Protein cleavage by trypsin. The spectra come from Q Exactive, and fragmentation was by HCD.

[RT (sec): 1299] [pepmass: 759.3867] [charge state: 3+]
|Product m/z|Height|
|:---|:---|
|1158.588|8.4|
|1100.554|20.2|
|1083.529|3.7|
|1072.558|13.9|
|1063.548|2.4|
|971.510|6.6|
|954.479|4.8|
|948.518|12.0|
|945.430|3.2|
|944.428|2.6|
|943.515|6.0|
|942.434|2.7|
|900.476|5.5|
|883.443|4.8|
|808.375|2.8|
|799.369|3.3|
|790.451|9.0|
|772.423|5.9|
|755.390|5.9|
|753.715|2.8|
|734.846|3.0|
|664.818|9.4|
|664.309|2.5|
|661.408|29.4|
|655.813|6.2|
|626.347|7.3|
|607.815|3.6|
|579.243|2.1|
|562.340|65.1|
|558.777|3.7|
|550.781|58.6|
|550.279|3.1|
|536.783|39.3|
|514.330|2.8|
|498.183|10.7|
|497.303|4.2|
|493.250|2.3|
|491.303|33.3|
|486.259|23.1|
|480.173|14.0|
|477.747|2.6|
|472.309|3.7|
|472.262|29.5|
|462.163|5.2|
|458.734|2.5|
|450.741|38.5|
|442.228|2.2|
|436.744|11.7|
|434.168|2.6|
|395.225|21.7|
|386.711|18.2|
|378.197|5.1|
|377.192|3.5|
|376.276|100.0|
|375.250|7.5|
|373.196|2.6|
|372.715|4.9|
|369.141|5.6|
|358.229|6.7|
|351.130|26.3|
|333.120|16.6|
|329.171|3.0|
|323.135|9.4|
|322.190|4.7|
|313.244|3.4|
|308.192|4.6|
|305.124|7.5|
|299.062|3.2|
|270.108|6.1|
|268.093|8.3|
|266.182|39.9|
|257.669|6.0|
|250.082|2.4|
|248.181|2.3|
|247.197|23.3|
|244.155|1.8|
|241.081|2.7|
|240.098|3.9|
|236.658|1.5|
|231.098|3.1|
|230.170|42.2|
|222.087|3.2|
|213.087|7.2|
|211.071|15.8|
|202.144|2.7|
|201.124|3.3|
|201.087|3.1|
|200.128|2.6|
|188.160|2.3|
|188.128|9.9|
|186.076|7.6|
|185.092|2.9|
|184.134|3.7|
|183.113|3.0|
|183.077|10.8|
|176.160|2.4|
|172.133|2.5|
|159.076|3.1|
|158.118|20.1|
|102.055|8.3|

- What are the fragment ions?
  376.276 [y1] | 491.303 [y2] | 562.340 [y3] | 661.408 [y4] | 790.451 [y5] | 948.518 [y7] | 1063.548 [y8] | 358.229 [b1] | 514.330 [b2] | 257.669 [b2^2] | 322.190 [b3^2] | 772.423 [b4] | 386.711 [b4^2] | 900.476 [b5] | 450.741 [b5^2] | 971.510 [b6] | 486.259 [b6^2] | 1100.554 [b7] | 550.781 [b7^2] | 664.818 [b9^2] | 808.375 [b12^2] | 1158.588 [y9-H2O] | 497.303 [b2-NH3] | 626.347 [b3-NH3] | 755.390 [b4-NH3] | 378.197 [b4-NH3^2] | 883.443 [b5-NH3] | 442.228 [b5-NH3^2] | 954.479 [b6-NH3] | 477.747 [b6-NH3^2] | 1083.529 [b7-NH3] | 655.813 [b9-H2O^2] | 734.846 [b11-H2O^2] | 799.369 [b12-H2O^2] | 942.434 [b15-NH3^2] | 943.515 [a6] | 1072.558 [a7] | 753.715 [precursor-NH3^3] | 159.076 [int GT] | 183.077 [int AE-H2O] | 201.087 [int AE] | 213.087 [int TE-H2O] | 231.098 [int TE] | 102.055 [immonium E] | 230.170 [cleaved tag]

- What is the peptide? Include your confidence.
  (+229.16)-QREEQAEP(+15.99)DGTEVADK(+229.16)
P(correct): 90%

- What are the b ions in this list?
  b1, b2, b3, b4, b5, b6, b7, b9 and b12.

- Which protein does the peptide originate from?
  Myosin-2 (Myh2, G3UW82), residues 371 to 386; it is shared, with other genes numbering 5.

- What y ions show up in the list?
  y1, y2, y3, y4, y5, y7 and y8.

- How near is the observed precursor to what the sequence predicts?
  The deviation from the calculated m/z of 759.3851 is +2.1 ppm.